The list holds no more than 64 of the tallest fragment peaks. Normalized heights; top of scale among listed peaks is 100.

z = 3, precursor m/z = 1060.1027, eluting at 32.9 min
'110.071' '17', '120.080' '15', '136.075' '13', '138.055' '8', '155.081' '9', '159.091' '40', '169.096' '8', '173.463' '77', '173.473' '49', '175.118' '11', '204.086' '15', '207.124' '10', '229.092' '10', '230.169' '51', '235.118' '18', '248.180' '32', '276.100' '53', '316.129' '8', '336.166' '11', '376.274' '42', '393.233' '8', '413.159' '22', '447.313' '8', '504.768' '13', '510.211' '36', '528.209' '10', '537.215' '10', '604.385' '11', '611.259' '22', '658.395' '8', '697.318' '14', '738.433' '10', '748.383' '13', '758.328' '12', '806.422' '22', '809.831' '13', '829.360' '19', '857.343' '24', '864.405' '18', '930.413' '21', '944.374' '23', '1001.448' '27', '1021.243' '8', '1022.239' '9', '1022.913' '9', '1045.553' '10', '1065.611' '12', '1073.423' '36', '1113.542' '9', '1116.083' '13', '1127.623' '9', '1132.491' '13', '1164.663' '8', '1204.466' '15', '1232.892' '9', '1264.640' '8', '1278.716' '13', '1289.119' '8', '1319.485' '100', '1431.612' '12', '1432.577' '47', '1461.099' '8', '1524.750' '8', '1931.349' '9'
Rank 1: [+229.1629]-YGSC[+57.0215]C[+57.0215]SEMDIWEANNMATAFTPHPC[+57.0215] (near certain, 99%)
Calculated monoisotopic mass: 3177.2962 Da | Share of listed intensity explained: 57% | Cleavages seen: 18 of 24 | Source protein: Glucanase (CTHT_0031000, G0S477) | Location: 225-249 | Taxon: Chaetomium thermophilum | Termini: one end was not made by the enzyme
Fragment assignments:
'110.071' '17' "immonium H", '120.080' '15' "immonium F", '136.075' '13' "immonium Y", '138.055' '8' "unassigned", '155.081' '9' "unassigned", '159.091' '40' "immonium W", '169.096' '8' "unassigned", '173.463' '77' "unassigned", '173.473' '49' "unassigned", '175.118' '11' "unassigned", '204.086' '15' "unassigned", '207.124' '10' "PH-CO internal", '229.092' '10' "NN internal", '230.169' '51' "intact tag", '235.118' '18' "PH internal", '248.180' '32' "unassigned", '276.100' '53' "y2", '316.129' '8' "WE internal", '336.166' '11' "TPH internal", '376.274' '42' "unassigned", '393.233' '8' "b1", '413.159' '22' "y3", '447.313' '8' "unassigned", '504.768' '13' "unassigned", '510.211' '36' "y4", '528.209' '10' "unassigned", '537.215' '10' "unassigned", '604.385' '11' "unassigned", '611.259' '22' "y5", '658.395' '8' "unassigned", '697.318' '14' "b4", '738.433' '10' "unassigned", '748.383' '13' "unassigned", '758.328' '12' "y6", '806.422' '22' "unassigned", '809.831' '13' "unassigned", '829.360' '19' "y7", '857.343' '24' "b5", '864.405' '18' "unassigned", '930.413' '21' "y8", '944.374' '23' "b6", '1001.448' '27' "y9", '1021.243' '8' "unassigned", '1022.239' '9' "unassigned", '1022.913' '9' "unassigned", '1045.553' '10' "unassigned", '1065.611' '12' "unassigned", '1073.423' '36' "b7", '1113.542' '9' "unassigned", '1116.083' '13' "unassigned", '1127.623' '9' "unassigned", '1132.491' '13' "y10", '1164.663' '8' "unassigned", '1204.466' '15' "b8", '1232.892' '9' "unassigned", '1264.640' '8' "unassigned", '1278.716' '13' "unassigned", '1289.119' '8' "unassigned", '1319.485' '100' "b9", '1431.612' '12' "y13", '1432.577' '47' "b10", '1461.099' '8' "unassigned", '1524.750' '8' "unassigned", '1931.349' '9' "unassigned"

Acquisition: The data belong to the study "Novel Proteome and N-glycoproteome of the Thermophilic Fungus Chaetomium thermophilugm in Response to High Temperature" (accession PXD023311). The specimen is from Thermochaetoides thermophila. Conditions of this sample: strain: CGMCC 3.17990; material: mycelium; medium: CCM medium; time: 3 days growth; temperature: 30, 50 and 55 °C mixed in one TMT set; fraction: 14. The digest was prepared with trypsin. The peptide ions were fragmented by HCD; the mass spectrometer was Q Exactive Plus.